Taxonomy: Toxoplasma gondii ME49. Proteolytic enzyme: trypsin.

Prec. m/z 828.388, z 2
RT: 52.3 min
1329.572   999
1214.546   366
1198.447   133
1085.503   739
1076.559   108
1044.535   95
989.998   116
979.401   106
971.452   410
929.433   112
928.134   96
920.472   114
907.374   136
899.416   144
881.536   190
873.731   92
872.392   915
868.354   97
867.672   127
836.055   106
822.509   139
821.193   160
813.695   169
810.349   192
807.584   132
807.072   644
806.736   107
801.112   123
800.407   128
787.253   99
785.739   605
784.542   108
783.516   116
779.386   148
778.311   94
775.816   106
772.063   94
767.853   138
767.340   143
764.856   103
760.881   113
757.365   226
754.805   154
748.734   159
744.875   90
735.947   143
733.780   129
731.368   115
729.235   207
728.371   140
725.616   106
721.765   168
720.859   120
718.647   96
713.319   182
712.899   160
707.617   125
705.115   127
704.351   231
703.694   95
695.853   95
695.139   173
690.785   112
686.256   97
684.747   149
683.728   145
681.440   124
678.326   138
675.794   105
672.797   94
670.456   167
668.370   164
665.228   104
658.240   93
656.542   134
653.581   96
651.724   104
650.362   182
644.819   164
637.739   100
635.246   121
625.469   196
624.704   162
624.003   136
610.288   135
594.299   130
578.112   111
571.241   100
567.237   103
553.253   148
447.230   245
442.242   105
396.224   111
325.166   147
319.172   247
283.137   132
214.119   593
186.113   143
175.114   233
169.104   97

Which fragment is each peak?
319.172: y3+ +GSR
447.230: y4+ +Q
594.299: y5+ +F
757.365: y6+ +Y
872.392: y7+ +D
971.452: y8+ +V
1085.503: y9+ +N
1214.546: y10+ +E
1329.572: y11+ +D
214.119: b3+ +GGV
899.416: b9+
713.319: y12-NH3++

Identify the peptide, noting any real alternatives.
* GGVLDENVDYFQGSR: 99%